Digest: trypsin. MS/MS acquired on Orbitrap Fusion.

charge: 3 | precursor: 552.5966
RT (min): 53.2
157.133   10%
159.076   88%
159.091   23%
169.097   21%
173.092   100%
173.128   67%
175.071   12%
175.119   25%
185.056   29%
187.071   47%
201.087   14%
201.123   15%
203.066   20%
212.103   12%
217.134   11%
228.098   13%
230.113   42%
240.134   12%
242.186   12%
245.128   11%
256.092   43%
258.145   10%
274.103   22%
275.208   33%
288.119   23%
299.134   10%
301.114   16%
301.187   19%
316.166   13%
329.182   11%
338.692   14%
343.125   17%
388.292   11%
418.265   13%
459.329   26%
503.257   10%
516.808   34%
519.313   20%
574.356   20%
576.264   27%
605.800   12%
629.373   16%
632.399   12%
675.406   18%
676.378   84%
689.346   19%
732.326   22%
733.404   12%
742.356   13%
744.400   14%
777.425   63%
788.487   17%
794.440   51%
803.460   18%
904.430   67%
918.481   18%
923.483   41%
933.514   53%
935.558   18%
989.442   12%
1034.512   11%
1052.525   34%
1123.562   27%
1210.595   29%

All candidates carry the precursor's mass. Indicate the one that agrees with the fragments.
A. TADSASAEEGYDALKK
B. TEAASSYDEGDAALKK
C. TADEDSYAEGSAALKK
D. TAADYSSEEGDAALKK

Select A (TADSASAEEGYDALKK). Per candidate, the matched b and y ions number 13 for A, 3 for B, 7 for C and 5 for D.

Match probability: 0.99
Annotation:
m/z 173.09: b2
m/z 794.44: y7
m/z 256.09: ADS-18 internal
m/z 230.11: ASA internal
m/z 923.48: y8
m/z 1052.53: y9
m/z 275.21: y2
m/z 1210.60: y11
m/z 1123.56: y10
m/z 459.33: y4
m/z 288.12: b3
m/z 274.10: ADS internal
m/z 574.36: y5
m/z 742.36: y14^2
m/z 212.10: ASA-18 internal
m/z 605.80: y11^2
m/z 388.29: y3
m/z 1034.51: y9-18
Probably mixed in: DADGNLTGTIK (2+, m/z 552.78): b2 187.07, y4 418.27, y5 519.31, y6 632.40, y8 803.46